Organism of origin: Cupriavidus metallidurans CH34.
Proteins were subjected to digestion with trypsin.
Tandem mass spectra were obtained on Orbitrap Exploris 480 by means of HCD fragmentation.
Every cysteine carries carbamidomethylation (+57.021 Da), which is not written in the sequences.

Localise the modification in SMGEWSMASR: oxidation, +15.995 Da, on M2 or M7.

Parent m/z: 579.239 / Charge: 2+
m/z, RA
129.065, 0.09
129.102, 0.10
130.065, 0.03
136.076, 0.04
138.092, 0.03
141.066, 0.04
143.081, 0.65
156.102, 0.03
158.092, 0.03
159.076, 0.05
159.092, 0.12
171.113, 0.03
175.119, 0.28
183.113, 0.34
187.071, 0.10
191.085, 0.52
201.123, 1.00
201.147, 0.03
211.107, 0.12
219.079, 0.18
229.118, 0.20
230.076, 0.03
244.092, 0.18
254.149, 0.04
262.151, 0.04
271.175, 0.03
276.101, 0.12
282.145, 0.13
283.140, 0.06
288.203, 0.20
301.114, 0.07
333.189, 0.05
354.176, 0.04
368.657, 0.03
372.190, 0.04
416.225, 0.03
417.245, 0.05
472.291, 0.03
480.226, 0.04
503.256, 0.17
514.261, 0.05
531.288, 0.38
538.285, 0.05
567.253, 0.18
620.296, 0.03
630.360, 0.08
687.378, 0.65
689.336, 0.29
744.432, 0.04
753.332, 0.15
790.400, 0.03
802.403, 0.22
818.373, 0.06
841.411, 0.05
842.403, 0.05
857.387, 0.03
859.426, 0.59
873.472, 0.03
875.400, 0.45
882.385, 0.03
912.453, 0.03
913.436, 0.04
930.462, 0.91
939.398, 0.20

M7 bears the modification, and the peptide is SMGEWSM(+15.99)ASR. The evidence from b(2) at 219.079, y(5) at 567.253 and y(8) at 939.398 fits M7 and not M2.

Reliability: near certain
Fragment matches:
mz,ion
158.092,y(1)-NH3
159.092,imm(W)
175.119,y(1)
191.085,a(2)
219.079,b(2)
262.151,y(2)
276.101,b(3)
333.189,y(3)
368.657,y(6)-NH3(2+)
416.225,y(4)-CH4SO
480.226,y(4)
503.256,y(5)-CH4SO
567.253,y(5)
689.336,y(6)-CH4SO
753.332,y(6)
818.373,y(7)-CH4SO
875.400,y(8)-CH4SO
882.385,y(7)
939.398,y(8)